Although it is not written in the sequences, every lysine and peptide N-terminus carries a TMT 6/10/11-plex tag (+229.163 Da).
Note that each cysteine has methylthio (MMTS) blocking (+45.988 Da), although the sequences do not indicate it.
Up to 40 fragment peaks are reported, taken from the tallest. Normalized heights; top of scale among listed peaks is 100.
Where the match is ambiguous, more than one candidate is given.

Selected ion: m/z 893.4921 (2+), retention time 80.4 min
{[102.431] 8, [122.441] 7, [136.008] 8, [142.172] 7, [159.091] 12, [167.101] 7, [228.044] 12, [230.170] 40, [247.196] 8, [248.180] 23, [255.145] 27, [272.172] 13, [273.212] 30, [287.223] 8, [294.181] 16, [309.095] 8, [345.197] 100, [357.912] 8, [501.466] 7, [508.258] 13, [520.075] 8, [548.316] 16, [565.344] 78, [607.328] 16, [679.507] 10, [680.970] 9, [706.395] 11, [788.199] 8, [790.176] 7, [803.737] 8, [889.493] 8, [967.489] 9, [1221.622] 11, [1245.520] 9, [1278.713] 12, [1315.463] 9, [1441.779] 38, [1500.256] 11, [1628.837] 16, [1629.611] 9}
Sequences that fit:
#1 N(deam)YVVLSWEPPVPR | very strong, 99%
Modified residues: deamidation on N1
Precursor error: +1.8 ppm
Intensity explained: 63%
Bonds covered: 7 of 12
From protein: Myomesin 2 (MYOM2, G1T4T6)
Organism: Oryctolagus cuniculus
Interpreted peaks:
159.09 imm. W
230.17 intact tag
255.15 y2-NH3+
272.17 y2+
294.18 internal-PPV
345.20 b1+
508.26 b2+
548.32 y5-NH3+
565.34 y5+
607.33 b3+
706.40 b4+
889.49 b6-NH3+
967.49 y8+
1221.62 b8+
1278.71 y11+
1441.78 y12+

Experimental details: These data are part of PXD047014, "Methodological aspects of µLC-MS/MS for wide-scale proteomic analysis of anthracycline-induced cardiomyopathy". The sample under study is from Oryctolagus cuniculus. Sample details: strain: New Zealand White; material: left ventricular myocardium; tmt channels: daunorubicin-treated and saline control, 3 animals each. Peptides were generated by digestion with trypsin. Instrument: Q Exactive, HCD.